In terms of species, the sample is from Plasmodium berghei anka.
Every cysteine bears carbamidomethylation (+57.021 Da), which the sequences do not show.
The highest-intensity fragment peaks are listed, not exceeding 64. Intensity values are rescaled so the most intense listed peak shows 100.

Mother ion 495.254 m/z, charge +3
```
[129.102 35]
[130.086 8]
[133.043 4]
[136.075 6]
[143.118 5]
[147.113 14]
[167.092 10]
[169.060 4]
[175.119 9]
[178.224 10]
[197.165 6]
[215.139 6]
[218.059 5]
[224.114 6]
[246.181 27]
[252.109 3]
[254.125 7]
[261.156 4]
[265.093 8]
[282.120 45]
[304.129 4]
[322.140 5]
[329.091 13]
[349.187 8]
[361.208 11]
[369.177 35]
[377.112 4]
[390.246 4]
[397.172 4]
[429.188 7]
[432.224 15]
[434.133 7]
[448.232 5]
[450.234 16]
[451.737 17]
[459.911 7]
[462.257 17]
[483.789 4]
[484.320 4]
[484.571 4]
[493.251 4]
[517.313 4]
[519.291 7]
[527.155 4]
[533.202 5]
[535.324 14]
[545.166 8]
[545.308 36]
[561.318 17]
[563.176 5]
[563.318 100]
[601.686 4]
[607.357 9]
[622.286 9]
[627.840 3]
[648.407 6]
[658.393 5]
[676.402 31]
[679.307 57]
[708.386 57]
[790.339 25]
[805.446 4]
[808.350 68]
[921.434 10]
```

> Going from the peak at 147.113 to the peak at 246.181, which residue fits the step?
The interval measures 99.068 and matches valine (V), residue mass 99.068.

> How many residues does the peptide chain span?
13 amino acid residues.

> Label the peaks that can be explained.
- y1-H2O, 129.102
- y1-NH3, 130.086
- imm(C(cam)), 133.043
- imm(Y), 136.075
- y1, 147.113
- internal-TL, 215.139
- internal-GC, 218.059
- y2, 246.181
- internal-GYT-H2O, 304.129
- internal-GYT, 322.140
- b3, 349.187
- y3, 361.208
- internal-CTD, 377.112
- b4-H2O, 432.224
- internal-GCTD, 434.133
- b4, 450.234
- y4, 462.257
- a5, 535.324
- b5-H2O, 545.308
- b5, 563.318
- y5, 622.286
- a6, 648.407
- b6-H2O, 658.393
- b6, 676.402
- y6, 679.307
- y7-H2O, 790.339
- b7, 805.446
- y7, 808.350
- y8, 921.434

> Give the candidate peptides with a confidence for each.
KGYTLIEGCTDVK
ID confidence: very strong

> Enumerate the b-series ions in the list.
b3, b4, b5, b6 and b7.

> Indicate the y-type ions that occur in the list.
y1, y2, y3, y4, y5, y6, y7 and y8.

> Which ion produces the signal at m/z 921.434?
The ion y8 gives the peak at m/z 921.434; it corresponds to the last 8 residues (IEGCTDVK), charge 1+.

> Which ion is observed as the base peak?
m/z 563.318 is due to b5, that is, the first 5 residues (KGYTL), charge 1+.